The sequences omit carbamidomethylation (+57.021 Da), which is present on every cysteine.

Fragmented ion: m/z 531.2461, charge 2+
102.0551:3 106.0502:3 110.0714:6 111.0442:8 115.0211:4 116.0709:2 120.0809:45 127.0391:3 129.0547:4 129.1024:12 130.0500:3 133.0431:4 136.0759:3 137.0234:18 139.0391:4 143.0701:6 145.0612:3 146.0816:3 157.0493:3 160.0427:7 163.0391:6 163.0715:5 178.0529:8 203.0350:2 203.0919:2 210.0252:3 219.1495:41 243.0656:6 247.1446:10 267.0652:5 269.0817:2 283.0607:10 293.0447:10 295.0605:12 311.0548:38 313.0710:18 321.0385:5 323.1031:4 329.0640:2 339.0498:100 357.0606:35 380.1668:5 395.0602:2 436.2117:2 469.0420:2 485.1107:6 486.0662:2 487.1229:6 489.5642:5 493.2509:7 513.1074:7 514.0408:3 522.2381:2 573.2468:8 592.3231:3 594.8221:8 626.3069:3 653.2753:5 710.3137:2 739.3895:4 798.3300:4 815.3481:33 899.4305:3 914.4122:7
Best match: FVNQHLCGS
Confidence in the match: 99%
Next best: none
Modified residues: only the fixed ones; Mass error: +1.5 ppm; Share of listed intensity explained: 32%; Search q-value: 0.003; Order taken from the database: N3-Q4
Peak annotations: 106.0502 [y1] | 110.0714 [immonium H] | 120.0809 [immonium F] | 133.0431 [immonium C(cam)] | 145.0612 [y2-H2O] | 163.0715 [y2] | 219.1495 [a2] | 247.1446 [b2] | 323.1031 [y3] | 380.1668 [int. NQH] | 493.2509 [int. NQHL] | 522.2381 [p-H2O²⁺] | 573.2468 [y5] | 626.3069 [b5] | 739.3895 [b6] | 815.3481 [y7] | 914.4122 [y8]

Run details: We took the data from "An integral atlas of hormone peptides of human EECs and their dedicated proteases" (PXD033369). Material from Homo sapiens was analysed. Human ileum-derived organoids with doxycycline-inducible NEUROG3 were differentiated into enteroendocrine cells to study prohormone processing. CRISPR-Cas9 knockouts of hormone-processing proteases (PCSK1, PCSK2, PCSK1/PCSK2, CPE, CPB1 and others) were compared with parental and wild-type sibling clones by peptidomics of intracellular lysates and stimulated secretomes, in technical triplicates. Sample conditions: genotype: CPE knockout. The workflow contained no protease digestion step. The peptides were measured on Orbitrap Exploris 480.